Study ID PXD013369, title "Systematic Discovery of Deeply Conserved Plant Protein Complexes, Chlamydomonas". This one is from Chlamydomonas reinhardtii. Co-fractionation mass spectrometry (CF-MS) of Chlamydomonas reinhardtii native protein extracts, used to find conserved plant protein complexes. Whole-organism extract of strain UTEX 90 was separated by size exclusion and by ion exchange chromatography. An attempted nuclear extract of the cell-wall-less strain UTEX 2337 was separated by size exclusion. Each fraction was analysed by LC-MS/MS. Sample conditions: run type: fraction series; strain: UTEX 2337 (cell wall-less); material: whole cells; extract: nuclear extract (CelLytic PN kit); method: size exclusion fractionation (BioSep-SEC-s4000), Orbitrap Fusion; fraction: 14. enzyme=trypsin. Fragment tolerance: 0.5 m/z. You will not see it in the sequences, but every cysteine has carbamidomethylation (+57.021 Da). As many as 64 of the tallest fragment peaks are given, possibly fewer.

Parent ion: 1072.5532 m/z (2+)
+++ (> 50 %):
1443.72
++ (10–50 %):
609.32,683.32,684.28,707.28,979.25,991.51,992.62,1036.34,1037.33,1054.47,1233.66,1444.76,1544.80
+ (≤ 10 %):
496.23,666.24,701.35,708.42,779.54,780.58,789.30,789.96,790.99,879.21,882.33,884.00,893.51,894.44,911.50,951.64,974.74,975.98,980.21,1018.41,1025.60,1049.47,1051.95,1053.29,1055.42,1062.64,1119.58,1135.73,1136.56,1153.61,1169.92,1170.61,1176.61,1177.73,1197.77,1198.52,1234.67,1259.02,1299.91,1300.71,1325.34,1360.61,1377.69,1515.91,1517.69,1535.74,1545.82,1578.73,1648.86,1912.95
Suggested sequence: ALENTATPLGGGAPDAVLTYGR, 0.99
Formula: C93H150N26O32; Error: +0.4 ppm; Bond coverage: 12 of 21; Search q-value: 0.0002; Measured neutral mass: 2143.092 Da
Ion assignments: 496.23 y4+, 609.32 y5+, 708.42 y6+, 779.54 y7+, 991.51 y9+, 1062.64 y10+, 1119.58 y11+, 1176.61 y12+, 1233.66 y13+, 1443.72 y15+, 1544.80 y16+, 701.35 b7+, 911.50 b9+, 1025.60 b11+, 1153.61 b13+, 1535.74 b17+, 1648.86 b18+, 1912.95 b20+, 683.32 b7-H2O+, 684.28 b7-NH3+, 893.51 b9-H2O+, 1136.56 b13-NH3+, 1517.69 b17-H2O+, 992.62 y9+ M+1, 1177.73 y12+ M+1, 1234.67 y13+ M+1, 1444.76 y15+ M+1, 1545.82 y16+ M+1